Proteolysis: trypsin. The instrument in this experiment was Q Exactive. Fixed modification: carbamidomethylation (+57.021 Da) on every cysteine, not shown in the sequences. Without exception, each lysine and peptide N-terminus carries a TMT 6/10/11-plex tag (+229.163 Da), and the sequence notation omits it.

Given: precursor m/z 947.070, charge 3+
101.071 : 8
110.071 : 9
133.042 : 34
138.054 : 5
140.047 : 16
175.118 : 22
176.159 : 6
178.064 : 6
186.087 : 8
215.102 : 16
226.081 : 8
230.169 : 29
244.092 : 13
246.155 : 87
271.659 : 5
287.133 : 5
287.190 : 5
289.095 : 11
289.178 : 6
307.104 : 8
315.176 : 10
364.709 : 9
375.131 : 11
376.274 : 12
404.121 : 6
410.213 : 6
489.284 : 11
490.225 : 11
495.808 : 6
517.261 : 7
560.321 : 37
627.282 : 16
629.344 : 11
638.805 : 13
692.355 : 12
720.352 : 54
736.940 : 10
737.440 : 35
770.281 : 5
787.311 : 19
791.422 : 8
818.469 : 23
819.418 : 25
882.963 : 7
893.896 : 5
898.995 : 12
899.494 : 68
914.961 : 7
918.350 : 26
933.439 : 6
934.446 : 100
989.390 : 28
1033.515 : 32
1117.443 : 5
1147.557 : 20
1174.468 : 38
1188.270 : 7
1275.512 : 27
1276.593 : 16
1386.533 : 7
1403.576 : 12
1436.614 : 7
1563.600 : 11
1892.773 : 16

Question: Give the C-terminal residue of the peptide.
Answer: R, that is, arginine.

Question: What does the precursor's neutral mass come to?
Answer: 2838.188 Da, where the mass equals 3 times (m/z − 1.00728).

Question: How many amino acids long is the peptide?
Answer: It contains 23 residues.

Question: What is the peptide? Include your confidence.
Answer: GTTACVDVNECQTGQAMCHEN[+0.9840]AR - 0.99

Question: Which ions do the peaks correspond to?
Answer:
mz,ion
101.071,Imm-Q
110.071,Imm-H
133.042,Imm-C(cam)
175.118,y1
186.087,int. GQ
215.102,int. VD
226.081,int. NE-H2O
230.169,cleaved tag
244.092,int. NE
246.155,y2
287.133,int. QTG
287.190,b1
289.095,int. CQ
375.131,int. CVD
404.121,int. NEC
489.284,b3
490.225,y4
560.321,b4
627.282,y5
692.355,a5
720.352,b5
770.281,y6-NH3
787.311,y6
791.422,a6
819.418,b6
918.350,y7
934.446,b7
989.390,y8
1033.515,b8
1117.443,y9
1147.557,b9
1174.468,y10
1275.512,y11
1276.593,b10
1403.576,y12
1563.600,y13